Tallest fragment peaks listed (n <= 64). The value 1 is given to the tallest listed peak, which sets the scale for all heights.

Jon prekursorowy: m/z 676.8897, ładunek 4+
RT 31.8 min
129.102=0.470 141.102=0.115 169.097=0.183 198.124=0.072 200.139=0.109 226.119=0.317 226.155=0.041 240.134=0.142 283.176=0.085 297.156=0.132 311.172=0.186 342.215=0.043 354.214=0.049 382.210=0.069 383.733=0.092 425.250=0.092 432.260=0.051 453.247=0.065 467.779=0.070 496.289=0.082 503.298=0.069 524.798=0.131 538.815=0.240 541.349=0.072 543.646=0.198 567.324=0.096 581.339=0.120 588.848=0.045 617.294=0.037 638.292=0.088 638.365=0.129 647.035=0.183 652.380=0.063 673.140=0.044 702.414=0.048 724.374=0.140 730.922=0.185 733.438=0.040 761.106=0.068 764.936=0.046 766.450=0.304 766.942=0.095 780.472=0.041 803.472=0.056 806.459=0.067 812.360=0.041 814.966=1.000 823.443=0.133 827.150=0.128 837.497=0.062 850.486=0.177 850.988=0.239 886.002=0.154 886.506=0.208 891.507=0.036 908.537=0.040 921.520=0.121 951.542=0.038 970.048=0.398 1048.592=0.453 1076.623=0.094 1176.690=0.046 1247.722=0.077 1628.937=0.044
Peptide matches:
1) PQAKAAAKPAAAPAGGVAKPKVGKSRNY - 0.99
Elemental formula: C120H202N38O33
Calculated monoisotopic mass: 2703.5297 Da
Precursor mass error: +0.0 ppm
Matched intensity: 83%
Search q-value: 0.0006
Cleavage: one end was not made by the enzyme
Peak identities:
141.102 → int PA-CO
169.097 → int PA
198.124 → a2
200.139 → int AK
226.119 → b2
226.155 → int KP
240.134 → b5-NH3++
297.156 → b3
311.172 → b7-NH3++
342.215 → int AKAA
382.210 → int PAGGV
383.733 → b8++
425.250 → b4
432.260 → b9++
453.247 → int PAGGVA
467.779 → b10++
496.289 → b5
503.298 → b11++
524.798 → y9++
538.815 → b12++
543.646 → y16+++
567.324 → b6
588.848 → y10++
638.365 → b7
647.035 → y20+++
702.414 → y13++
724.374 → y6
730.922 → y14++
764.936 → b18++
766.450 → b8
803.472 → y25+++
806.459 → y16-NH3++
814.966 → y16++
823.443 → y7
827.150 → y26+++
850.486 → y17++
850.988 → y17++ 13C
886.002 → y18++
886.506 → y18++ 13C
921.520 → y19++
951.542 → y8
970.048 → y20++
1048.592 → y9
1076.623 → b12
1176.690 → y10
1247.722 → y11
1628.937 → y16

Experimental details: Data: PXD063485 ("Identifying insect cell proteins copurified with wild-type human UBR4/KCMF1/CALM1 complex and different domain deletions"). The sample comes from Trichoplusia ni. Proteolytic enzyme: Asp-N. Acquisition details: instrument Orbitrap Exploris 480, fragmentation HCD.